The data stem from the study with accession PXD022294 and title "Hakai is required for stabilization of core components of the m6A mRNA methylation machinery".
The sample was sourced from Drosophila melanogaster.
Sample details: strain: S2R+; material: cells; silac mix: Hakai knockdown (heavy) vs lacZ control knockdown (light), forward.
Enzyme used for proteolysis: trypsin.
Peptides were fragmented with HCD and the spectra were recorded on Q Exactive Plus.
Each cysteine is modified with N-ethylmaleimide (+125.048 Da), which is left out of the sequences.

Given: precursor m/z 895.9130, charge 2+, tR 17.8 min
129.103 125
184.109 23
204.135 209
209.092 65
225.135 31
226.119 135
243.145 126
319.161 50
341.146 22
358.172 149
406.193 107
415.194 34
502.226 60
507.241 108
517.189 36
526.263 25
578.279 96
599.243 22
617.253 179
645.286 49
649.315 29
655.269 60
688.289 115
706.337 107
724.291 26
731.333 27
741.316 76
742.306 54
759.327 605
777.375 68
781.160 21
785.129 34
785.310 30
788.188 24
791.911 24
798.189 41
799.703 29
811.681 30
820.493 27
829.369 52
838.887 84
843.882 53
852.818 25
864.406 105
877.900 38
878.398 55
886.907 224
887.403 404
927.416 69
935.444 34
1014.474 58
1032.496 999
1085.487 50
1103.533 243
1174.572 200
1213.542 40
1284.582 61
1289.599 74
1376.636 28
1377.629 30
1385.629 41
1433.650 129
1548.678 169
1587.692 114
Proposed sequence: NKN[Deamidated]GSDAAPASAGAATSDGK
Est. probability: 99%
Other possibilities: none
Modified residues: deamidation on N3
Molecular formula: C70H115N23O32
Precursor mass error: +2.0 ppm
Precursor neutral mass: 1789.811 Da
Explained peaks: 1032.496 y12 | 759.327 b8 | 887.403 precursor-NH3++ | 1103.533 y13 | 886.907 precursor-H2O++ | 204.135 y2 | 1174.572 y14 | 617.253 b6 | 1548.678 y18 | 358.172 b3 | 226.119 b2-NH3 | 1433.650 y17 | 243.145 b2 | 129.103 y1-H2O | 688.289 b7 | 1587.692 b18 | 507.241 y5 | 706.337 y8 | 406.193 y4 | 864.406 y10 | 578.279 y6 | 838.887 y19++ | 741.316 b8-H2O | 1289.599 y15 | 927.416 b10 | 777.375 y9 | 1284.582 b15 | 502.226 b5 | 742.306 b8-NH3 | 319.161 y3 | 1085.487 b12 | 1385.629 b16 | 1213.542 b14 | 935.444 y11 | 415.194 b4 | 225.135 b2-H2O | 1377.629 y16 isotope | 649.315 y7 | 1376.636 y16 | 731.333 a8 | 341.146 b3-NH3 | 599.243 b6-H2O